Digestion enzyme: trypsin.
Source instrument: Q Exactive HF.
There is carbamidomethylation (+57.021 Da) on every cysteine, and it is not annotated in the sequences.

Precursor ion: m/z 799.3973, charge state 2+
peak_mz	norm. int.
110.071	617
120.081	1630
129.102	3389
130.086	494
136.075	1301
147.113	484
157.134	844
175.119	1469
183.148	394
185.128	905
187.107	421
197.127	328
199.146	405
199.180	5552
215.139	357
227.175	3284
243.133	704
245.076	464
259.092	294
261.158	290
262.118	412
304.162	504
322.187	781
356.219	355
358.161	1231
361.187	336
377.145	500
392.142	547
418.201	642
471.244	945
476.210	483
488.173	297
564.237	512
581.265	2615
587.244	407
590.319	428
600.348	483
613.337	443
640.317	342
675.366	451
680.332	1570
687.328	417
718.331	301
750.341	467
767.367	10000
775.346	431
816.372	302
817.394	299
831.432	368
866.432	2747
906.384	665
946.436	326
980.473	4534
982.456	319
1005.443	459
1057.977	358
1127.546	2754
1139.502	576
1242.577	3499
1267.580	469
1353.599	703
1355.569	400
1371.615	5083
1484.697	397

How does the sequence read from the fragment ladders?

The precursor at m/z 799.3973 with charge 2+ has a neutral mass of 1596.780 Da.

y series, C-terminal end first, starting from the mass of water plus a proton (19.018):
y1 175.119: +156.101 = R
y2 304.162: +129.043 = E
y3 418.201: +114.039 = N
y4 581.265: +163.064 = Y
y5 680.332: +99.067 = V
y6 767.367: +87.035 = S
y7 866.432: +99.065 = V
y8 980.473: +114.041 = N
y9 1127.546: +147.073 = F
y10 1242.577: +115.031 = D
y11 1371.615: +129.038 = E
y12 1484.697: +113.082 = L/I
Subtract the last y ion from the whole peptide (MH+): 113.09 = L/I

b series, read from the N-terminus, starting from a proton (1.007):
b2 227.175: +226.168 = tentatively L/I + L/I
b3 356.219: +129.044 = E
b4 471.244: +115.025 = D
b 831.432: +360.188 = a gap, not read here

The peptide assignment is ILEDFNVSVYNER, for which the calculated mass is 1596.778 Da. The mass differences alone cannot distinguish L from I.

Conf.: secure
Peak identities: {"imm F": 120.08, "imm Y": 136.08, "y1": 175.12, "internal-VS": 187.11, "a2": 199.18, "internal-LE-CO": 215.14, "b2": 227.18, "internal-LE": 243.13, "internal-ED": 245.08, "internal-FN": 262.12, "y2": 304.16, "b3": 356.22, "internal-LED": 358.16, "internal-FNV": 361.19, "internal-DFN": 377.15, "internal-EDF": 392.14, "y3": 418.20, "b4": 471.24, "internal-DFNV": 476.21, "y4-NH3": 564.24, "y4": 581.27, "y5": 680.33, "y6-NH3": 750.34, "y6": 767.37, "b7": 831.43, "y7": 866.43, "y8": 980.47, "y9": 1127.55, "y10": 1242.58, "y11-H2O": 1353.60, "y11": 1371.62, "y12": 1484.70}